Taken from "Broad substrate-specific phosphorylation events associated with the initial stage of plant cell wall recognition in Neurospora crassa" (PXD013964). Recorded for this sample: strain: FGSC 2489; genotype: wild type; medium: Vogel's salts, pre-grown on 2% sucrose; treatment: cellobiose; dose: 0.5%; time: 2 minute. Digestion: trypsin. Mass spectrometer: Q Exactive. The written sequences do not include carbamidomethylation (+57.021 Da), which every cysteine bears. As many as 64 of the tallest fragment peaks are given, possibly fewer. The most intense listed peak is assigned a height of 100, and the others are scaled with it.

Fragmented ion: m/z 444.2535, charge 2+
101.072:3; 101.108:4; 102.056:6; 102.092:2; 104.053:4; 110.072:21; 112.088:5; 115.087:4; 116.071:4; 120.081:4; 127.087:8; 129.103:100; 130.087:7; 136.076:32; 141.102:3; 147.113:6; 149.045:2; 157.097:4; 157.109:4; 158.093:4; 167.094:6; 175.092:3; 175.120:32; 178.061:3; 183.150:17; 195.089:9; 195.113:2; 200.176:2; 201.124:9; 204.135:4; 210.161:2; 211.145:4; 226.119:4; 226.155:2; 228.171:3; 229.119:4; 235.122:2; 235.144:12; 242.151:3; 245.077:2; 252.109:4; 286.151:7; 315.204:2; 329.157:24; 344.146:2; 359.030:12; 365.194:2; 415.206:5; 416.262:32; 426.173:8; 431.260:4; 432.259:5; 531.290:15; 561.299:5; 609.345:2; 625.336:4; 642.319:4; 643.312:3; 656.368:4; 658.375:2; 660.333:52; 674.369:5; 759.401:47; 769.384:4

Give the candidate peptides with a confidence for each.
KVEDLQR
Confidence in the match: 0.99

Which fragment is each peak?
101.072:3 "immonium Q"; 101.108:4 "a1"; 102.056:6 "immonium E"; 102.092:2 "unknown"; 104.053:4 "unknown"; 110.072:21 "unknown"; 112.088:5 "immonium R-NH3"; 115.087:4 "unknown"; 116.071:4 "unknown"; 120.081:4 "unknown"; 127.087:8 "unknown"; 129.103:100 "unknown"; 130.087:7 "unknown"; 136.076:32 "unknown"; 141.102:3 "unknown"; 147.113:6 "unknown"; 149.045:2 "unknown"; 157.097:4 "unknown"; 157.109:4 "y1-H2O"; 158.093:4 "y1-NH3"; 167.094:6 "unknown"; 175.092:3 "unknown"; 175.120:32 "y1"; 178.061:3 "unknown"; 183.150:17 "unknown"; 195.089:9 "unknown"; 195.113:2 "unknown"; 200.176:2 "a2"; 201.124:9 "unknown"; 204.135:4 "unknown"; 210.161:2 "b2-H2O"; 211.145:4 "b2-NH3"; 226.119:4 "unknown"; 226.155:2 "unknown"; 228.171:3 "b2"; 229.119:4 "unknown"; 235.122:2 "unknown"; 235.144:12 "unknown"; 242.151:3 "unknown"; 245.077:2 "unknown"; 252.109:4 "unknown"; 286.151:7 "y2-NH3"; 315.204:2 "unknown"; 329.157:24 "unknown"; 344.146:2 "internal VED"; 359.030:12 "unknown"; 365.194:2 "unknown"; 415.206:5 "unknown"; 416.262:32 "y3"; 426.173:8 "unknown"; 431.260:4 "unknown"; 432.259:5 "unknown"; 531.290:15 "y4"; 561.299:5 "unknown"; 609.345:2 "unknown"; 625.336:4 "unknown"; 642.319:4 "y5-H2O"; 643.312:3 "y5-NH3"; 656.368:4 "unknown"; 658.375:2 "unknown"; 660.333:52 "y5"; 674.369:5 "unknown"; 759.401:47 "y6"; 769.384:4 "unknown"

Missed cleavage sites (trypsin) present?
Total missed: 1 (after K1).

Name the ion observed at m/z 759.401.
The ion y6 gives the peak at m/z 759.401; it corresponds to the last 6 residues (VEDLQR), charge 1+.

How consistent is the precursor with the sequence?
Referenced to the computed m/z of 444.2509, the error is +5.9 ppm.